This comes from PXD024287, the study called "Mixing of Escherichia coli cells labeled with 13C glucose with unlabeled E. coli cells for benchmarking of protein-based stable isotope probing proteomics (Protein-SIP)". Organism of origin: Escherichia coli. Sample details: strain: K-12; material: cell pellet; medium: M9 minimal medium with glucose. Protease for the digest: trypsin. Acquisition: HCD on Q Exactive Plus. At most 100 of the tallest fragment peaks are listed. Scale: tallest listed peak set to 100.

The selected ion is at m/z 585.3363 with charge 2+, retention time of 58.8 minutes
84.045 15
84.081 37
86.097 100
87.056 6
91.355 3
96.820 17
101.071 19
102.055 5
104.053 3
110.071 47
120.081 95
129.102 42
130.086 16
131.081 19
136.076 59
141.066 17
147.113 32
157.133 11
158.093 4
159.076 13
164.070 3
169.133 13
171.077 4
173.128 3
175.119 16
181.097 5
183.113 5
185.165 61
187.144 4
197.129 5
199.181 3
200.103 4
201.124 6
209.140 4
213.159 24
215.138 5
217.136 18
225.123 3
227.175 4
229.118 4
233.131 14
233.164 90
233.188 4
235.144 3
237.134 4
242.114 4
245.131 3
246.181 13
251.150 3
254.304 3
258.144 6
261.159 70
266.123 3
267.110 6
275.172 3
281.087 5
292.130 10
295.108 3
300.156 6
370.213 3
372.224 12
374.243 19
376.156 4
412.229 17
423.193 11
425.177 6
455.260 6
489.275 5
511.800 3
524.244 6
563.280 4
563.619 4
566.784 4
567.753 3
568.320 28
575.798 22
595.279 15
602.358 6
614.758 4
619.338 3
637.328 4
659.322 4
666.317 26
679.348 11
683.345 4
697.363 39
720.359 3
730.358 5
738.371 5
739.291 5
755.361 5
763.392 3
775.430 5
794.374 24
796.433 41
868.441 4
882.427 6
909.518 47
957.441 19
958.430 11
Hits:
* FLLVEGVHQK [very strong, 99%]
Elemental formula: C55H88N14O14
Precursor error: -2.0 ppm
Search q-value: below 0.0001
Protein: D-3-phosphoglycerate dehydrogenase (serA, P0A9T2)
Organism: Escherichia coli
Neutral mass: 1168.658 Da
Interpreted peaks:
m/z 84.05: Imm-E-H2O
m/z 84.08: Imm-K-NH3
m/z 86.10: Imm-L/I
m/z 101.07: Imm-Q
m/z 102.06: Imm-E
m/z 110.07: Imm-H
m/z 120.08: Imm-F
m/z 129.10: y1-H2O+
m/z 130.09: y1-NH3+
m/z 147.11: y1+
m/z 185.17: int. LV-CO
m/z 199.18: int. LL-CO
m/z 201.12: int. VE-CO
m/z 209.14: int. VH-CO
m/z 213.16: int. LV
m/z 227.18: int. LL
m/z 229.12: int. VE
m/z 233.16: a2+
m/z 237.13: int. VH
m/z 258.14: y2-NH3+
m/z 261.16: b2+
m/z 266.12: int. HQ
m/z 275.17: y2+
m/z 374.24: b3+
m/z 412.23: y3+
m/z 455.26: y8++
m/z 511.80: y9++
m/z 568.32: y5+
m/z 602.36: b5+
m/z 679.35: y6-H2O+
m/z 697.36: y6+
m/z 796.43: y7+
m/z 909.52: y8+